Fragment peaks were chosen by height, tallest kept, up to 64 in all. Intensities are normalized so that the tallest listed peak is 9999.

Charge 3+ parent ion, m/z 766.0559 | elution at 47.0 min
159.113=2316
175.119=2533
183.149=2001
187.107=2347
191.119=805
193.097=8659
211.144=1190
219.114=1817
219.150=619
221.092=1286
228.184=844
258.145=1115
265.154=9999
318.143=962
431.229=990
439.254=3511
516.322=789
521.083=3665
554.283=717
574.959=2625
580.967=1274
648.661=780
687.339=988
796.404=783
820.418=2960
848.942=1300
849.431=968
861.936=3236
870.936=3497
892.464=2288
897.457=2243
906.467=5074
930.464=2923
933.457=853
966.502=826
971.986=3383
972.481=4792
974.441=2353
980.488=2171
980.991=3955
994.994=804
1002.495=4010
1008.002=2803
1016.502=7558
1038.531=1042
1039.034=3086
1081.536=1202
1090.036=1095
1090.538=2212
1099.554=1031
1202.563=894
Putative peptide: GYPLLDHHFTPRPGAAETAFV
Match confidence: good, 90%
Mods: none
Bonds covered: 9 of 20
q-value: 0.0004
Protein match: Soluble lytic murein transglycosylase SdpA (sdpA, A0A0H3C7P1)
Taxon: Caulobacter vibrioides
Residues the ladder does not order: G1-Y2, L5-H7, F9-E17
Identified fragments:
159.113=2316 (?)
175.119=2533 (?)
183.149=2001 (int(PL-CO))
187.107=2347 (?)
191.119=805 (int(AF-CO))
193.097=8659 (a2)
211.144=1190 (int(PL))
219.114=1817 (int(AF))
219.150=619 (?)
221.092=1286 (b2)
228.184=844 (?)
258.145=1115 (?)
265.154=9999 (y2)
318.143=962 (b3)
431.229=990 (b4)
439.254=3511 (int(PLLD))
516.322=789 (?)
521.083=3665 (?)
554.283=717 (?)
574.959=2625 (?)
580.967=1274 (?)
648.661=780 (?)
687.339=988 (?)
796.404=783 (b7)
820.418=2960 (?)
848.942=1300 (?)
849.431=968 (?)
861.936=3236 (?)
870.936=3497 (?)
892.464=2288 (?)
897.457=2243 (?)
906.467=5074 (?)
930.464=2923 (b17^2+)
933.457=853 (b8)
966.502=826 (?)
971.986=3383 (b18-H2O^2+)
972.481=4792 (b18-NH3^2+)
974.441=2353 (?)
980.488=2171 (?)
980.991=3955 (b18^2+)
994.994=804 (?)
1002.495=4010 (?)
1008.002=2803 (b19-NH3^2+)
1016.502=7558 (b19^2+)
1038.531=1042 (y19^2+)
1039.034=3086 (?)
1081.536=1202 (b20-NH3^2+)
1090.036=1095 (b20^2+)
1090.538=2212 (b20^2+ isotope)
1099.554=1031 (?)
1202.563=894 (?)

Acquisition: Derived from Caulobacter vibrioides. Experimental condition: strain: NA1000 derivative; material: cells; extract: anti-FLAG co-immunoprecipitation after formaldehyde crosslinking. Proteins were cut into peptides with trypsin. Instrument: Q Exactive Plus (fragmentation by HCD).